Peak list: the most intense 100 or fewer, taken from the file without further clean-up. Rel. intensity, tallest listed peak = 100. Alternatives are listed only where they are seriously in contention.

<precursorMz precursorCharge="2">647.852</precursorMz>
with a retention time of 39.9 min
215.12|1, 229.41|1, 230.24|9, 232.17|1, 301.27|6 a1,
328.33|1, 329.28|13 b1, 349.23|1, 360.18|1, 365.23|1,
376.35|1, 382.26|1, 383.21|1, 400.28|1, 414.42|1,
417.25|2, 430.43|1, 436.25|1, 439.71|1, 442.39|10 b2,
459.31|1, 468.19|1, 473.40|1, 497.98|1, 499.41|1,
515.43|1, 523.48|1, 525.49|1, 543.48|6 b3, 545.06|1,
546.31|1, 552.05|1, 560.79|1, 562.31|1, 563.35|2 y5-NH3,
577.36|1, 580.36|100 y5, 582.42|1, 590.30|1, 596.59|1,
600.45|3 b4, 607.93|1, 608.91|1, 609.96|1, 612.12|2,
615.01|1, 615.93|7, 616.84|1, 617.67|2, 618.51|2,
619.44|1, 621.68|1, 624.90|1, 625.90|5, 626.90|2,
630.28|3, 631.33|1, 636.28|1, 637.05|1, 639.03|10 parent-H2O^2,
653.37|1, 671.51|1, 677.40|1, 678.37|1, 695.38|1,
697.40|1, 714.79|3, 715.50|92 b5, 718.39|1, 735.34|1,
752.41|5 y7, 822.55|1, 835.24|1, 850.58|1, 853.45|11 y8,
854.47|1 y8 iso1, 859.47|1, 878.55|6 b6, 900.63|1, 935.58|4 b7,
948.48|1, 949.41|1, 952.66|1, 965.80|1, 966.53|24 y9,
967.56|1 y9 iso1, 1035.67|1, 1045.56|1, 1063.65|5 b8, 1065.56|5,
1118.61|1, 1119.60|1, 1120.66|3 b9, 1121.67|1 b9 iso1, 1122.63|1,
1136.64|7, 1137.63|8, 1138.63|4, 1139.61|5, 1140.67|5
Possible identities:
  (+229.16)-VLTGDYGQGR 99%
Calculated mass: 1293.6880 Da
Share of listed intensity explained: 73%
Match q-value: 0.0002
Source protein: Protein mono-ADP-ribosyltransferase PARP10 (PARP10, Q53GL7)
Position in protein: 948-957
Taxon: Homo sapiens
Precursor neutral mass: 1293.689 Da
Order taken from the database: none

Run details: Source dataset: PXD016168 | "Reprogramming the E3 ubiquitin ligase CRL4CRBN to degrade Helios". The origin of the sample is Homo sapiens. Conditions of this sample: run type: fraction series; strain: Jurkat; material: cells; health: T-cell acute lymphoblastic leukemia cell line; time: 4 hours; tmt channels: vehicle (DMSO) x3, ALV1 1 µM, ALV2 1 µM; fraction: 24. The peptides come from proteins digested with trypsin. The instrument in this experiment was Orbitrap Fusion Lumos; ions were fragmented by CID. MS2 resolution: low (0.5 m/z tolerance).